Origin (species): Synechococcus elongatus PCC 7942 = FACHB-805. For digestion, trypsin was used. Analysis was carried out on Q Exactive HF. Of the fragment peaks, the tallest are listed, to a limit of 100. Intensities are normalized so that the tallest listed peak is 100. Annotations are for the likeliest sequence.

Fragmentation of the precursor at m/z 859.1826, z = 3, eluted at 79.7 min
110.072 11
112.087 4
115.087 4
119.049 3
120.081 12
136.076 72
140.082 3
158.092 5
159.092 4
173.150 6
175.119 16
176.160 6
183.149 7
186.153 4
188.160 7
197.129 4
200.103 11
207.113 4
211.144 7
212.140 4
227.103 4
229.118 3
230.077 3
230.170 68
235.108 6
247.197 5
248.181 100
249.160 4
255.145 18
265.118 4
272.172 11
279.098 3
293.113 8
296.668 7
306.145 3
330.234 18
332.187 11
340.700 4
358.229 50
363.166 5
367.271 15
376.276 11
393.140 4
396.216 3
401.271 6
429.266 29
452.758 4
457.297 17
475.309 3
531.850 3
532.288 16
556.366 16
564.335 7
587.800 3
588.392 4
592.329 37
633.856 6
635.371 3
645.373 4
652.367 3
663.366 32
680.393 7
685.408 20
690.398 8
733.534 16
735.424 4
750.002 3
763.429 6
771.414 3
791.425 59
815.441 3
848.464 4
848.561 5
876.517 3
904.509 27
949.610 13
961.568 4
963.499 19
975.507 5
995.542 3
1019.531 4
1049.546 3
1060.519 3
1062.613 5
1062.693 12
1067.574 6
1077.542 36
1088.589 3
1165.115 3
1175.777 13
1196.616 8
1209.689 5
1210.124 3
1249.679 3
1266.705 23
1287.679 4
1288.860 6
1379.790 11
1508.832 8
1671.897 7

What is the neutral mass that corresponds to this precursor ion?
2574.526 Da [(m/z − 1.00728) × 3].

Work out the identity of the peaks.
136.076 = Imm-Y | 230.170 = whole tag | 330.234 = a1 | 358.229 = b1 | 367.271 = y2(2+) | 376.276 = y1 | 393.140 = YDN internal | 457.297 = b2 | 475.309 = y4(2+) | 531.850 = y5(2+) | 556.366 = b3 | 588.392 = y6(2+) | 685.408 = b4 | 733.534 = y2 | 750.002 = y9(2+) | 848.464 = b5 | 848.561 = y3 | 949.610 = y4 | 963.499 = b6 | 1049.546 = a7 | 1060.519 = b7-17 | 1062.693 = y5 | 1077.542 = b7 | 1175.777 = y6 | 1287.679 = b9 | 1288.860 = y7

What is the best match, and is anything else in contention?
[TMT6plex]-QVVEYDNPLILLTDK[TMT6plex]K[TMT6plex]
ID confidence: 0.99
Lower-ranked matches: none found

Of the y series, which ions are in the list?
y1, y2, y3, y4, y5, y6, y7 and y9.

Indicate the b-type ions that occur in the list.
b1, b2, b3, b4, b5, b6, b7 and b9.